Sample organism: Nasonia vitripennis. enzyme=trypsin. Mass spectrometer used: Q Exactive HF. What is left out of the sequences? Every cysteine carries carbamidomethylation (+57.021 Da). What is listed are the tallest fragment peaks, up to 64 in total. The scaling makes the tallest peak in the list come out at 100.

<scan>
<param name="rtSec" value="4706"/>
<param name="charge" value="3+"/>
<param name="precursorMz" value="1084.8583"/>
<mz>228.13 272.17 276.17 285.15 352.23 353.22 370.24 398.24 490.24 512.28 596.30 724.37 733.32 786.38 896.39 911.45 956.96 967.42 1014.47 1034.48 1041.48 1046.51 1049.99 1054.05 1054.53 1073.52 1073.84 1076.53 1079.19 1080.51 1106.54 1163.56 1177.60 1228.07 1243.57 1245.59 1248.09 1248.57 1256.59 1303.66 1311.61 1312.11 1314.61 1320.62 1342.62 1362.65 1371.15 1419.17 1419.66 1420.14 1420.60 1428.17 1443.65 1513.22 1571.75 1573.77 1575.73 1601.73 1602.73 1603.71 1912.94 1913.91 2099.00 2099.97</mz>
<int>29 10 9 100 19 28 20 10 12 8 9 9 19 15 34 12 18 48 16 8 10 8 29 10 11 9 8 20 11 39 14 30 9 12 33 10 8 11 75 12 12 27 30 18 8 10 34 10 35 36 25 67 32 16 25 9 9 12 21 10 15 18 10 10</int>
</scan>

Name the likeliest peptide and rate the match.
INGINTQGENIADNGGIKEAYLAYNEWER 99%

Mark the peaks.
{"b2": 228.13, "b3": 285.15, "a4": 370.24, "b4": 398.24, "y3": 490.24, "b5": 512.28, "b6-NH3": 596.30, "b7-NH3": 724.37, "y5": 733.32, "y12++": 786.38, "y6": 896.39, "y16++": 956.96, "y7": 967.42, "y17++": 1014.47, "b10": 1041.48, "y18++": 1049.99, "precursor-NH3+++": 1079.19, "y8": 1080.51, "y19++": 1106.54, "y20++": 1163.56, "y21++": 1228.07, "y9": 1243.57, "y22-NH3++": 1248.09, "y22++": 1256.59, "y23-H2O++": 1311.61, "y23-NH3++": 1312.11, "y10": 1314.61, "y23++": 1320.62, "y24-NH3++": 1362.65, "y24++": 1371.15, "y25-H2O++": 1419.17, "y25-NH3++": 1419.66, "y25++": 1428.17, "y11": 1443.65, "y27++": 1513.22, "y12": 1571.75, "y16": 1912.94, "y18": 2099.00}

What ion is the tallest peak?
The signal at m/z 285.15 corresponds to b3, namely the first 3 residues (ING), charge 1+.

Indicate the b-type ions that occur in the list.
b2, b3, b4, b5 and b10.

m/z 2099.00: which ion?
That peak, m/z 2099.00, is y18: the last 18 residues (ADNGGIKEAYLAYNEWER), charge 1+.

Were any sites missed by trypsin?
1, after K18.